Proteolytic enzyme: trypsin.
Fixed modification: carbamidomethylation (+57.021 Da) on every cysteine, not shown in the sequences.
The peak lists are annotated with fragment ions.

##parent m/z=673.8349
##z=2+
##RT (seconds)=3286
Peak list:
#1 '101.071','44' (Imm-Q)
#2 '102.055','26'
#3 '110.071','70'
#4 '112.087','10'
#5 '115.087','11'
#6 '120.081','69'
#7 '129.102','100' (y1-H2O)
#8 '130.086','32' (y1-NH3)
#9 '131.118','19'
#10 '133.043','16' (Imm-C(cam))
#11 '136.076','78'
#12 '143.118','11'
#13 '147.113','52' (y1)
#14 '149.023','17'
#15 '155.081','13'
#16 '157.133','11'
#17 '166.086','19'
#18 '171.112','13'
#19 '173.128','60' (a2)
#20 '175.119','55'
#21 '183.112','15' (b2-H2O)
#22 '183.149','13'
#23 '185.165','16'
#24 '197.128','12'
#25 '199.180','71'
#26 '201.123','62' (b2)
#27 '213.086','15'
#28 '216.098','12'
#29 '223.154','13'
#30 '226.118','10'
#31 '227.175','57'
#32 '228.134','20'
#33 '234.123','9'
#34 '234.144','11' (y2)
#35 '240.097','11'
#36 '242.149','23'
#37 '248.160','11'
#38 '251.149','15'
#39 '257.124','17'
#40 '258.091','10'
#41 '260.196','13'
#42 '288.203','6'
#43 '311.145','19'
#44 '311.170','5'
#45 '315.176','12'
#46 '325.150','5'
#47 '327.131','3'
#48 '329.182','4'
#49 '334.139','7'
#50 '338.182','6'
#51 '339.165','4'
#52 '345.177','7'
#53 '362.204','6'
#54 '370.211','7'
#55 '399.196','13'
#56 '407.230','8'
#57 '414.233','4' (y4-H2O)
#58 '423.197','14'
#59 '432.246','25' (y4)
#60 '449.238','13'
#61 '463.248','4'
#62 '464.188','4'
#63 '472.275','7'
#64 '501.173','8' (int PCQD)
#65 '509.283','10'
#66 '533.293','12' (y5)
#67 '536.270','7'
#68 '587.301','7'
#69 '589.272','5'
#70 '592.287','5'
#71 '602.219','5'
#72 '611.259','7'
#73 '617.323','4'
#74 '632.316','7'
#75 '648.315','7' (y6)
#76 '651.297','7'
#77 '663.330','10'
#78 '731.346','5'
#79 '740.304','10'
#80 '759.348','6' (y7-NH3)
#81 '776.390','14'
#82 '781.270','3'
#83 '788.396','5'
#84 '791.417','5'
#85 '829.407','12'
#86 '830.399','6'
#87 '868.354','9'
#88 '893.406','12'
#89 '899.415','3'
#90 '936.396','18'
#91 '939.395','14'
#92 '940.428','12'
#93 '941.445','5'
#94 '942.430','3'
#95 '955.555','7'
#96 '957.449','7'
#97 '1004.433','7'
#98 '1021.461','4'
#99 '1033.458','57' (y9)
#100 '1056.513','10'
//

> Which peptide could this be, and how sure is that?
SLLPCQDTPTSK (prob. 99%)
Likely also present: LLVQNQDEM[Oxidation]IK [z=2] - b2 227.18, y2 260.20, y3 407.23, y5 651.30, y7 893.41, y8 1021.46